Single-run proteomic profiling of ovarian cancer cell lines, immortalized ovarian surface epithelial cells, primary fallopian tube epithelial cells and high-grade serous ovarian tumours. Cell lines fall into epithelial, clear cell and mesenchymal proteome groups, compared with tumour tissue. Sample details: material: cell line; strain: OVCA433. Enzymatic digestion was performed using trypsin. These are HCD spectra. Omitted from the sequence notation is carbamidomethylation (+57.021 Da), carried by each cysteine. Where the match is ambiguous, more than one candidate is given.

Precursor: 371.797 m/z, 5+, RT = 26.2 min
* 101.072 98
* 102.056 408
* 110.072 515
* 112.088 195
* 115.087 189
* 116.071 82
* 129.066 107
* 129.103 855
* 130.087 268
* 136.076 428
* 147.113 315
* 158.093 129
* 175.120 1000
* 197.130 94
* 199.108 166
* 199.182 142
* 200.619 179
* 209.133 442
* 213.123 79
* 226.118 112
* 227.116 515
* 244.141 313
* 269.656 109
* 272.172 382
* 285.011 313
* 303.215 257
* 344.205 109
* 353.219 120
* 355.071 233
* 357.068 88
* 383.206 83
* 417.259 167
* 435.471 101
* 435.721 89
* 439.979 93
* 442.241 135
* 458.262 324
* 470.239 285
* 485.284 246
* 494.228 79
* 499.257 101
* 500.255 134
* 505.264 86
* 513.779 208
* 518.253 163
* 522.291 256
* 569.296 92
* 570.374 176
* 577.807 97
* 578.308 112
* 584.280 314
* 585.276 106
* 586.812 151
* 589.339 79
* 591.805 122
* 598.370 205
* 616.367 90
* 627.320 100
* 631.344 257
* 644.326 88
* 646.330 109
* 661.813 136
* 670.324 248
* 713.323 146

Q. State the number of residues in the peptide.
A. The peptide has 15 residues.

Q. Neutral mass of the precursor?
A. It comes to 1853.949 Da, via (m/z − 1.00728) × 5.

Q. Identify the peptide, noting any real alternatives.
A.
  VSRPENEQLRNDNKR: 0.99

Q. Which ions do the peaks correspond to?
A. y1 at 175.120, y3^2+ at 209.133, imm E at 102.056, y7^2+ at 458.262, int SRPE at 470.239, y2 at 303.215, y8^2+ at 522.291, y8-17^2+ at 513.779, imm R-17 at 112.088, y3-17^2+ at 200.619, y3 at 417.259, b13^3+ at 518.253, y9^2+ at 586.812, y1-17 at 158.093, y9-18^2+ iso1 at 578.308, y5 at 646.330, imm Q at 101.072, y9-18^2+ at 577.807, int RPE at 383.206

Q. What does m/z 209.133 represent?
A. The ion observed at m/z 209.133 is y3^2+. It represents the last 3 residues (NKR), charge 2+.